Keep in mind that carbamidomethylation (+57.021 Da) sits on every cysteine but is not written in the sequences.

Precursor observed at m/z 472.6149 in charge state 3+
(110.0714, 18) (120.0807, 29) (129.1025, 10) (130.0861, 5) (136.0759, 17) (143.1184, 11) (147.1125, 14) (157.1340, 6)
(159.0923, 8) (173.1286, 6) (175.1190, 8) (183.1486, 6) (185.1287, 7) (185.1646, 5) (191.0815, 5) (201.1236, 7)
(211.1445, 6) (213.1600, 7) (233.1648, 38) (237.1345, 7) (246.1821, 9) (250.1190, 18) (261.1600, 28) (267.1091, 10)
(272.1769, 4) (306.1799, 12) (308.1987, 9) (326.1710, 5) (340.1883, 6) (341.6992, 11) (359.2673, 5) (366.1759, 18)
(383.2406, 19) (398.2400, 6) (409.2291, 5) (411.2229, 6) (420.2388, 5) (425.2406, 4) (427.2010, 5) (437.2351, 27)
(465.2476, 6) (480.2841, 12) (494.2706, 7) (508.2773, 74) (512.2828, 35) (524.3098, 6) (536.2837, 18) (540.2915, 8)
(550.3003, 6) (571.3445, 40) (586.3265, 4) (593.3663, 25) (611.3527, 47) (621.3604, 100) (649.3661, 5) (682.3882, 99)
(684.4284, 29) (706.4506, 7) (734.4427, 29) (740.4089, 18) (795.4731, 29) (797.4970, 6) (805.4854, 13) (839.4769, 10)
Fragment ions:
y(1) +K	147.1125
y(2) +V	246.1821
y(3) +H	383.2406
y(4) +E	512.2828
y(5) +V	611.3527
y(5)^2	306.1799
y(6) +A	682.3882
y(6)^2	341.6992
y(7) +L	795.4731
y(7)^2	398.2400
b(3) +PPL	308.1987
b(4) +E	437.2351
b(5) +A	508.2773
b(6) +L	621.3604
b(7) +L	734.4427
b(8) +A	805.4854
y(1)-H2O	129.1025
y(1)-NH3	130.0861
y(4)-H2O	494.2706
a(5)	480.2841
a(6)	593.3663
a(7)	706.4506
internal AL-CO	157.1340
internal PL-CO	183.1486
internal AL	185.1287
internal PL	211.1445
internal HV	237.1345
internal EH	267.1091
internal PLE	340.1883
internal VEH	366.1759
internal PLEA	411.2229
internal VEHV	465.2476
internal PLEAL	524.3098
imm(H)	110.0714
Assignment: PPLEALLAVEHVK
Estimated probability: 99%
Modifications: none
Elemental formula: C66H110N16O18
Monoisotopic mass: 1414.8184 Da
Mass error: +3.2 ppm
Intensity explained: 66%
From protein: Bifunctional glutamate/proline--tRNA ligase (Eprs1, Q8CGC7)
Location: 13-25
Neutral mass: 1414.823 Da
Stretches of unproven order: P1-L3

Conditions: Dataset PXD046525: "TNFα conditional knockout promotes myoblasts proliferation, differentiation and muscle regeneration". Sample organism: Mus musculus. Sample details: material: primary myoblasts; genotype: floxed control (Tnf flox); time: 2 days differentiation; extract: cytoplasmic protein fraction. Digested with trypsin. Instrument: Orbitrap Exploris 480, HCD.